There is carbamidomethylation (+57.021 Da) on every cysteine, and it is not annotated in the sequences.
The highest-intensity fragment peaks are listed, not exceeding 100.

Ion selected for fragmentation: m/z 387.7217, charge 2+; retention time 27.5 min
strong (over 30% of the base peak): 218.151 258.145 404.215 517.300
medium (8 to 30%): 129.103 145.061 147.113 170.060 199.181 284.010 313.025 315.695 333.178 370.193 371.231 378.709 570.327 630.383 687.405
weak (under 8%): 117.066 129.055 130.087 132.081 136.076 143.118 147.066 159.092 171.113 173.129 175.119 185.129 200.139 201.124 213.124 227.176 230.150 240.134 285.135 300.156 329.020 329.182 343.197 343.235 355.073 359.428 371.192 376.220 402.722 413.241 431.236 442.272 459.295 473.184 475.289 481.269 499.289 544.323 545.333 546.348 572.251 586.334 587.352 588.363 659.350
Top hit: SGLIADAK
Estimated probability: 99%
Other contenders: none close
PTMs: none; Matched intensity: 71%; Cleavages seen: 7 of 7; From protein: Proteasome subunit alpha type-5 (PSMA5, P28066); Position in protein: 79-86; Measured neutral mass: 773.429 Da; Order not shown by the fragments: none
Fragment assignments:
m/z 117.066: a2
m/z 129.103: y1-H2O
m/z 130.087: y1-NH3
m/z 143.118: int. GL-CO
m/z 145.061: b2
m/z 147.113: y1
m/z 171.113: int. GL
m/z 185.129: int. IA
m/z 199.181: int. LI-CO
m/z 200.139: y2-H2O
m/z 201.124: y2-NH3
m/z 218.151: y2
m/z 227.176: int. LI
m/z 230.150: a3
m/z 240.134: b3-H2O
m/z 258.145: b3
m/z 300.156: int. IAD
m/z 315.695: y6++
m/z 333.178: y3
m/z 343.235: a4
m/z 371.192: int. IADA
m/z 371.231: b4
m/z 404.215: y4
m/z 413.241: int. LIAD
m/z 442.272: b5
m/z 499.289: y5-H2O
m/z 517.300: y5
m/z 630.383: y6
m/z 687.405: y7

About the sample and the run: Material from Homo sapiens was analysed. Acquired with HCD fragmentation.